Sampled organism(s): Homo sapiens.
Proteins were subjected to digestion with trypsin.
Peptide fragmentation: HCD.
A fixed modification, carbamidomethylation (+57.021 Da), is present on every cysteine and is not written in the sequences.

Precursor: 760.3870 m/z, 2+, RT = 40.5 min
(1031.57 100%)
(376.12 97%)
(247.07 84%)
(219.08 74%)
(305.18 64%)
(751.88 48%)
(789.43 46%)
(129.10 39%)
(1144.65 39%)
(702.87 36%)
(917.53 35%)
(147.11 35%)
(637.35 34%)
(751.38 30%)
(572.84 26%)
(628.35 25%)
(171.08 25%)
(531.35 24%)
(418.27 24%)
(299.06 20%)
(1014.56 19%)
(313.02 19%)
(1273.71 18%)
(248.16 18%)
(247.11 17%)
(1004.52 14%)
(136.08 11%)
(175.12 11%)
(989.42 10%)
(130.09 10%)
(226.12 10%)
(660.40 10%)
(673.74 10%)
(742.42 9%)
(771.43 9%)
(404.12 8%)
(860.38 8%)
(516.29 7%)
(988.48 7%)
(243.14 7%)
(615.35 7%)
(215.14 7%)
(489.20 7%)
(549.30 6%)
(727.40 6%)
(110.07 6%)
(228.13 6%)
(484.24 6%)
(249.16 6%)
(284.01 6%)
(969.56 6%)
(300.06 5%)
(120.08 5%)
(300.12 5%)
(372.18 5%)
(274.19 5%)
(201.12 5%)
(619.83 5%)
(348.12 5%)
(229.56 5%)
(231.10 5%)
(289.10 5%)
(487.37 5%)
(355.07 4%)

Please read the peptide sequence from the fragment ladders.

The precursor is at m/z 760.3870, its charge is 2+, and its neutral mass is 1518.759 Da.

The y ladder begins at 19.018 (water plus a proton) and is read from the C-terminus:
y1 147.11: +128.09 = K
y2 248.16: +101.05 = T
y3 305.18: +57.02 = G
y4 418.27: +113.09 = L/I
y5 531.35: +113.08 = L/I
y6 660.40: +129.05 = E
y7 789.43: +129.03 = E
y8 917.53: +128.10 = K
y9 1031.57: +114.04 = N
y10 1144.65: +113.08 = L/I
y11 1273.71: +129.06 = E
What remains between the final y ion and the whole peptide (MH+)? 246.06 = a gap that could be D + M

The b ions, taken from the N-terminus, build up from a proton (1.007):
b2 247.07: +246.06 = a gap that could be D + M
b3 376.12: +129.05 = E
b4 489.20: +113.08 = L/I
b? 860.38: +371.18 = unidentified residues
b? 989.42: +129.04 = E

From these steps alone: [gap 246.06]ELNKEELLGTK. Each L may be isoleucine.

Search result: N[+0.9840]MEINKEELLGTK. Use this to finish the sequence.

N[+0.9840]M accounts for the 246.06 gap (calc. 246.067).
Total: 1518.760 Da calculated, 1518.759 Da from the precursor.

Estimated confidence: 0.99
Assigned peaks: 129.10 (y1-18); 130.09 (y1-17); 147.11 (y1); 219.08 (a2); 228.13 (internal IN); 243.14 (internal NK); 247.07 (b2); 248.16 (y2); 305.18 (y3); 348.12 (a3); 376.12 (b3); 418.27 (y4); 489.20 (b4); 516.29 (y9(2+)); 531.35 (y5); 572.84 (y10(2+)); 628.35 (y11-18(2+)); 637.35 (y11(2+)); 660.40 (y6); 702.87 (y12(2+)); 751.38 (precursor-18(2+)); 751.88 (precursor-17(2+)); 771.43 (y7-18); 789.43 (y7); 860.38 (b7); 917.53 (y8); 989.42 (b8); 1014.56 (y9-17); 1031.57 (y9); 1144.65 (y10); 1273.71 (y11)